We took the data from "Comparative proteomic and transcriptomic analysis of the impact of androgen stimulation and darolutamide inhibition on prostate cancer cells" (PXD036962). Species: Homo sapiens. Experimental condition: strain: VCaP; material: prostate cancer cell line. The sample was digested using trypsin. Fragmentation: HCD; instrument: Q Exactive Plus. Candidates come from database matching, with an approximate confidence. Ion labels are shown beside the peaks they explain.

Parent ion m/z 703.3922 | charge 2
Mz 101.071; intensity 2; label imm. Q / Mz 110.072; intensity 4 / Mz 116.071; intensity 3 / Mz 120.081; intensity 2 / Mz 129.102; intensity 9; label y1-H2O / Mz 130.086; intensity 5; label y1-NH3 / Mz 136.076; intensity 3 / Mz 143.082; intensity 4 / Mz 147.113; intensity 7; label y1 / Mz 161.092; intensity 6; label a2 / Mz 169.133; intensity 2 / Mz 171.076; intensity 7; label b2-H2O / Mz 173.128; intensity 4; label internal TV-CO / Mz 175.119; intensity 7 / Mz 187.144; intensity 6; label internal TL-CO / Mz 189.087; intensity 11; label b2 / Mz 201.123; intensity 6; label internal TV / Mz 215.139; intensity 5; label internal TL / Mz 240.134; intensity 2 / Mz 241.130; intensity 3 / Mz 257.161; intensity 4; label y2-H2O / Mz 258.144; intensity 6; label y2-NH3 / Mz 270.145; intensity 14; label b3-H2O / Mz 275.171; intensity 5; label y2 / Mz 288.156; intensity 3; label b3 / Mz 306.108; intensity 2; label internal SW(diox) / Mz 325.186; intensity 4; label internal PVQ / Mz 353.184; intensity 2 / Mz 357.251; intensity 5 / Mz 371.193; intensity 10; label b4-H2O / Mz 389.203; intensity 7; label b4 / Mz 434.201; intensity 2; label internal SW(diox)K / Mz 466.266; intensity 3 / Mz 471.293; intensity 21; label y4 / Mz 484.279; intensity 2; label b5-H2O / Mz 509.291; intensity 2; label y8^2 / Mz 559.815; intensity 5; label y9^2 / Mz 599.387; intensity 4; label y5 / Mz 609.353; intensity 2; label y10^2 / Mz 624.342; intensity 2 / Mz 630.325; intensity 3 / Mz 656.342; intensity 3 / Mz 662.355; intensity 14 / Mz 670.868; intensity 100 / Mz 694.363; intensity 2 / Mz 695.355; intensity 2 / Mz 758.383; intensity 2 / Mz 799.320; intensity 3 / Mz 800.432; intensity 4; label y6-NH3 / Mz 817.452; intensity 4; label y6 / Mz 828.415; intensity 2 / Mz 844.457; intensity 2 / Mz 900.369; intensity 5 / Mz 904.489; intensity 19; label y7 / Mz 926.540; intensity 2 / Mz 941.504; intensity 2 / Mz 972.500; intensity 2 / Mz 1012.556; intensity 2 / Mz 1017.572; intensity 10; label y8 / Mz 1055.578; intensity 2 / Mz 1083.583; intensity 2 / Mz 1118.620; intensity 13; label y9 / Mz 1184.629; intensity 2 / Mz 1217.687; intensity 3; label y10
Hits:
1. STVTLSW(diox)KPVQK | 90%
Molecular formula: C63H104N16O20
Theoretical neutral mass: 1404.7613 Da
Error: +6.1 ppm
Matched intensity: 52%
From protein: Apoptosis inhibitor 5 (API5, Q9BZZ5)
Species: Homo sapiens
Observed mass: 1404.770 Da
Stretches of unproven order: S1-T2, P9-V10